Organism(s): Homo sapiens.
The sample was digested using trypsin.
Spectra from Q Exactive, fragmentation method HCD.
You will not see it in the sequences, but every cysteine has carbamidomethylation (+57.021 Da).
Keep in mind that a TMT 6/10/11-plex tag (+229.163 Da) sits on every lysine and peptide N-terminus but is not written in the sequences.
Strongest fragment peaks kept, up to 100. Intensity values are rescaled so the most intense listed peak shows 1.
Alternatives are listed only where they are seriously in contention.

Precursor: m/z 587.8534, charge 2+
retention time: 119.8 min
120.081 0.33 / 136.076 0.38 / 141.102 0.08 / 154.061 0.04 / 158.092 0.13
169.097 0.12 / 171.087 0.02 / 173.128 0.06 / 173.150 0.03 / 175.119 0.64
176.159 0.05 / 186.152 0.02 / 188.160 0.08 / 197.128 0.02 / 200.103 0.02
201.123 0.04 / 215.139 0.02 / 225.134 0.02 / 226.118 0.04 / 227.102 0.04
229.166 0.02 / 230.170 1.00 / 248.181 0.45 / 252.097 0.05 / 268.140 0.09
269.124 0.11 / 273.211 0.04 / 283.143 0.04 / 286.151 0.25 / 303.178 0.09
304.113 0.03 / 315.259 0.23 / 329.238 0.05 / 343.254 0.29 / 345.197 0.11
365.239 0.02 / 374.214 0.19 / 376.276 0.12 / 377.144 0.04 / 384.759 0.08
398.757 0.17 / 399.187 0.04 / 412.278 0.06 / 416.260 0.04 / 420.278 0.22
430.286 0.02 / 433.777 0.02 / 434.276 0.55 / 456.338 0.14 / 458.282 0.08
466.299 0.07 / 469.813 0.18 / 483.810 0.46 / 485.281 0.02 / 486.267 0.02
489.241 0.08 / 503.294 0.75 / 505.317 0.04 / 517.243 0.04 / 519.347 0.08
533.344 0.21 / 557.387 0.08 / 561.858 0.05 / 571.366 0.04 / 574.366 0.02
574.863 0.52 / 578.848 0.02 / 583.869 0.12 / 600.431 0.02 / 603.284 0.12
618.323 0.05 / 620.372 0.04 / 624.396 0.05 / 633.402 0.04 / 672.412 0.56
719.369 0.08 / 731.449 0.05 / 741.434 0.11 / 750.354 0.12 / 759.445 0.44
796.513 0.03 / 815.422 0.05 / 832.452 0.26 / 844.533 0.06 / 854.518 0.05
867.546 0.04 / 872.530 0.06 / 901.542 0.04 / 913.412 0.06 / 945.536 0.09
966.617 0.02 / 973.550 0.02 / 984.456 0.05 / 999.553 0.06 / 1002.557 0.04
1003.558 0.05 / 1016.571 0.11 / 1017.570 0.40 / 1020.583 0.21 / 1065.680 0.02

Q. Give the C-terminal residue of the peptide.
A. R, that is, arginine.

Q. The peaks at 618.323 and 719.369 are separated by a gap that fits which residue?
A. Gap 101.046: threonine (T), residue mass 101.048.

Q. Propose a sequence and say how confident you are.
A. ILTDSIQR, probability 99%

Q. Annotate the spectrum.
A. 158.092 (y1-NH3), 175.119 (y1), 230.170 (tag ion), 286.151 (y2-NH3), 303.178 (y2), 304.113 (internal TDS), 315.259 (a1), 343.254 (b1), 416.260 (y3), 456.338 (b2), 485.281 (y4-H2O), 486.267 (y4-NH3), 503.294 (y4), 557.387 (b3), 578.848 (precursor-H2O 2+), 618.323 (y5), 672.412 (b4), 719.369 (y6), 731.449 (a5), 741.434 (b5-H2O), 759.445 (b5), 815.422 (y7-NH3), 832.452 (y7), 844.533 (a6), 854.518 (b6-H2O), 872.530 (b6)

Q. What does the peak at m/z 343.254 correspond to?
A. Ion: b1. m/z: 343.254. Corresponds to the first residue (I), charge 1+.

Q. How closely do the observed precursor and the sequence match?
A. Error in ppm: +0.2 (calculated m/z 587.8533).

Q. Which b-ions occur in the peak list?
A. b1, b2, b3, b4, b5 and b6.

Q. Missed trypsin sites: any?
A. No site was missed.